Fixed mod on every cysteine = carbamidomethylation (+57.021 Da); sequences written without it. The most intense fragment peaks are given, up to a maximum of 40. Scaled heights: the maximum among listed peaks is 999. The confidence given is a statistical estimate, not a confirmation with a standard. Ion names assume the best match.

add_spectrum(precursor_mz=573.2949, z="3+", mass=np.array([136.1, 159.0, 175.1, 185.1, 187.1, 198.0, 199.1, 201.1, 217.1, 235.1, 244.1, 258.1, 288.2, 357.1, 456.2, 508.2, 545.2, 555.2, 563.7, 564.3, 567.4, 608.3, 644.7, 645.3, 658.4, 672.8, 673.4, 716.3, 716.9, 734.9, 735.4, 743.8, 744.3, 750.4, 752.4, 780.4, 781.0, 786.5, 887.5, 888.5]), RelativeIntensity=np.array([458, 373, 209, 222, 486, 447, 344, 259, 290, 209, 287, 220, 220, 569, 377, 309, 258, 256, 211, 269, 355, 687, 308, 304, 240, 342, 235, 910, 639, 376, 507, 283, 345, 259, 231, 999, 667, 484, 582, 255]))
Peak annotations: 780.4 -> y15++, 716.3 -> y13++ or b15++, 608.3 -> y11++, 887.5 -> y8, 786.5 -> y7, 159.0 -> b2, 567.4 -> parent-H2O+++, 672.8 -> y12++, 508.2 -> y9++, 201.1 -> y3++, 888.5 -> y8 M+1, 658.4 -> y5, 752.4 -> y14++, 288.2 -> y2, 175.1 -> y1
Proposed peptides: {"GTGASEAEKTGAQELLR": 0.99}
Modifications: none; Calculated mass: 1716.8642 Da; Explained intensity: 42%; Bond coverage: 11 of 16; Protein: Gelsolin (GSN, P06396); Protein positions: 607-623; Observed mass: 1716.863 Da

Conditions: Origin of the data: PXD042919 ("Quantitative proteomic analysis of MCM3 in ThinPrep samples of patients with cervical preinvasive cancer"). Source organism: Homo sapiens. Experimental condition: material: cervical cytology cells (ThinPrep liquid-based sample); method: Orbitrap Fusion Lumos, DDA. Proteolysis: trypsin. Fragments were measured at unit resolution, so match them within 0.5 m/z.